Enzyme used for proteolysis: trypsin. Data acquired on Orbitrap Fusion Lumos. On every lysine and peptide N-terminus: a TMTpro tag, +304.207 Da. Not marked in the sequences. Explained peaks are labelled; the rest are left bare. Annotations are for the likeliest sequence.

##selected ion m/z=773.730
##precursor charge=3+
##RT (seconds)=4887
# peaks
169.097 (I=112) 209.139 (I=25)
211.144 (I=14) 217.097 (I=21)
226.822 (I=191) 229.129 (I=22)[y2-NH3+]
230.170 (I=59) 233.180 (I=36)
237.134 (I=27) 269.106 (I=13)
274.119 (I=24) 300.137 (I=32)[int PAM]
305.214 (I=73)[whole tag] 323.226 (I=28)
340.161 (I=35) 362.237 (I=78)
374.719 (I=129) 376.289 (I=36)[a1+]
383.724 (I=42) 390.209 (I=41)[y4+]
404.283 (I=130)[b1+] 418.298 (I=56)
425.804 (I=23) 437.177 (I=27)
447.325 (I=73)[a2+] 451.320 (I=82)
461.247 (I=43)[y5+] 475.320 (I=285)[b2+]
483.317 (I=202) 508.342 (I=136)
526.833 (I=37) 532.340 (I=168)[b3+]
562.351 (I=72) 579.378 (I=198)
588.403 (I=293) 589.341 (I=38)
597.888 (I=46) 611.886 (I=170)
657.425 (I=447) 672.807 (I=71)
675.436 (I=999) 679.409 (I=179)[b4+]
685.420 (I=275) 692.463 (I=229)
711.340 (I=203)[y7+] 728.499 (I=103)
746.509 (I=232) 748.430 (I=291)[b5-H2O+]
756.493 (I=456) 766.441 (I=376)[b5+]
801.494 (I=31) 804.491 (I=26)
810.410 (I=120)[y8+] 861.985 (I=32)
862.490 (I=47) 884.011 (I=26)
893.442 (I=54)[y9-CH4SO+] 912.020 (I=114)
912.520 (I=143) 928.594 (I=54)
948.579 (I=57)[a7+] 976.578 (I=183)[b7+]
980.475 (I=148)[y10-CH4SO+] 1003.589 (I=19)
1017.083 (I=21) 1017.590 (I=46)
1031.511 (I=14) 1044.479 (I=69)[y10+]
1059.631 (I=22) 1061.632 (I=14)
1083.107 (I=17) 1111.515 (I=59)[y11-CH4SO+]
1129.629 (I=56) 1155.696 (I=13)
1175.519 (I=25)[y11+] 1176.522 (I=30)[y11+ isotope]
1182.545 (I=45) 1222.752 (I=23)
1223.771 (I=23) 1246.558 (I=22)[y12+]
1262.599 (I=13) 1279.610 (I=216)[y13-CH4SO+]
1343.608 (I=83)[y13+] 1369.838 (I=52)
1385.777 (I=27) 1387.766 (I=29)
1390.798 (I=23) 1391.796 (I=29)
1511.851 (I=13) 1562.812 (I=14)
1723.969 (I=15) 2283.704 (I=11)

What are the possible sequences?
VAGFSPIPAMSM(+15.99)VSYASGAR [firm, 98%]
Probable co-eluting peptide: KLNSAVFPGGQGGPLMHVIAGK/4 at m/z 773.46, with y1+ 451.32, y2+ 508.34, y3+ 579.38, y4+ 692.46, y6+ 928.59, y7+ 1059.63